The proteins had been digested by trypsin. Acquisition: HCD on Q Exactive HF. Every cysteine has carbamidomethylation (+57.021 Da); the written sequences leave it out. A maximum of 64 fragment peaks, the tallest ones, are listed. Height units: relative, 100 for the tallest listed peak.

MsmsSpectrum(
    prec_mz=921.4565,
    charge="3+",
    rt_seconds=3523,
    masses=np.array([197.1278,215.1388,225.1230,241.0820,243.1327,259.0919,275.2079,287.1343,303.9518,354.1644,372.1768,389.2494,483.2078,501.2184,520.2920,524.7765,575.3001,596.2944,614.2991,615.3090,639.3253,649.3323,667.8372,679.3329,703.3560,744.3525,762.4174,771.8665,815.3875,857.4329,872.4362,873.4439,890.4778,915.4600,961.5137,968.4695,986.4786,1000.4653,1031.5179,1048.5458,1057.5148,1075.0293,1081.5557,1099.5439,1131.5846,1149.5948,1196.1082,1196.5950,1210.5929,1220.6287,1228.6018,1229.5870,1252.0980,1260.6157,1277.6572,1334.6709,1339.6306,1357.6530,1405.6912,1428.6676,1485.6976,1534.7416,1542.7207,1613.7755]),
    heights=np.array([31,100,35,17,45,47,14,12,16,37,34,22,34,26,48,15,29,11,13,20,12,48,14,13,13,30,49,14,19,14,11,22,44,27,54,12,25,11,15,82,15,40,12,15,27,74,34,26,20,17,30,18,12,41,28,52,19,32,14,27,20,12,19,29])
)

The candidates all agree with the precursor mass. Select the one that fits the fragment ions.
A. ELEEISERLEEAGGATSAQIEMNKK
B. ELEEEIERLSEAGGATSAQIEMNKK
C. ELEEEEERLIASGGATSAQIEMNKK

Which one? A, ELEEISERLEEAGGATSAQIEMNKK. Matched b and y ions by option: 39 for A, 34 for B and 28 for C.

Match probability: 99%
Explained peaks: {"y2": 275.21, "y3": 389.25, "y4": 520.29, "y5": 649.33, "y6": 762.42, "y7": 890.48, "y8": 961.51, "y9": 1048.55, "y9^2": 524.78, "y10": 1149.59, "y10^2": 575.30, "y11": 1220.63, "y12": 1277.66, "y12^2": 639.33, "y13": 1334.67, "y13^2": 667.84, "y14": 1405.69, "y14^2": 703.36, "y15": 1534.74, "y19^2": 1031.52, "y20^2": 1075.03, "y21^2": 1131.58, "y22^2": 1196.11, "y23^2": 1260.62, "b2": 243.13, "b3": 372.18, "b4": 501.22, "b5": 614.30, "b8": 986.48, "b9": 1099.54, "b10": 1228.60, "b11": 1357.65, "b11^2": 679.33, "b12": 1428.67, "b13": 1485.70, "b14": 1542.72, "b14^2": 771.87, "b15": 1613.78, "b20^2": 1057.51, "y7-17": 873.44, "y23-17^2": 1252.10, "b2-18": 225.12, "b3-18": 354.16, "b4-18": 483.21, "b5-18": 596.29, "b8-18": 968.47, "b9-18": 1081.56, "b10-18": 1210.59, "b11-18": 1339.63, "a2": 215.14, "prec-18^3": 915.46, "EE-18 internal": 241.08, "EE internal": 259.09, "SAQ internal": 287.13}